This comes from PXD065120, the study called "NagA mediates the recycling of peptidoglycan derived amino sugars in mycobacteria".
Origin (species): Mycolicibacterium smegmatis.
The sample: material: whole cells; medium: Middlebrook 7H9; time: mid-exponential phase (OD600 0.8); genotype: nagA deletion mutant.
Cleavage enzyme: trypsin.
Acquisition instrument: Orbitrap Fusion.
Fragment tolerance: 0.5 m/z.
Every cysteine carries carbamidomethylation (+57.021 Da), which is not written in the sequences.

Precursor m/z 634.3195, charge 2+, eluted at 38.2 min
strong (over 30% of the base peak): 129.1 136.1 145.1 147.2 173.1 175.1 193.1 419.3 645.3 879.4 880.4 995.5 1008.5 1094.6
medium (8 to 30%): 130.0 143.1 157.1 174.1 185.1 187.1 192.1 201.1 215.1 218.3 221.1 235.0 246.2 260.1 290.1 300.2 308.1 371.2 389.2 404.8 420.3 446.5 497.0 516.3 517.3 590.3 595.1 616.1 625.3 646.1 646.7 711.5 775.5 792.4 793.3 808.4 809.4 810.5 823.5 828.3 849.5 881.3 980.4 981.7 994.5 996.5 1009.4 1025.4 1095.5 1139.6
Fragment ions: y1 = 147.2 | y2 = 260.1 | y3 = 389.2 | y7 = 849.5 | b3 = 419.3 | b4 = 516.3 | b5 = 645.3 | b6 = 808.4 | b6^2 = 404.8 | b7 = 879.4 | b8 = 1008.5 | a8 = 980.4 | a1 or y1-H2O = 129.1 | precursor-H2O^2 = 625.3 | immonium Y = 136.1 | b3 13C = 420.3 | b6 13C = 809.4 | b8 13C = 1009.4
Best hit: RFDPEYAELK
Est. probability: 0.99
Modified residues: none
Elemental formula: C58H86N14O18
Precursor mass error: -0.0 ppm
Intensity explained: 41%
Bond coverage: 7 of 9
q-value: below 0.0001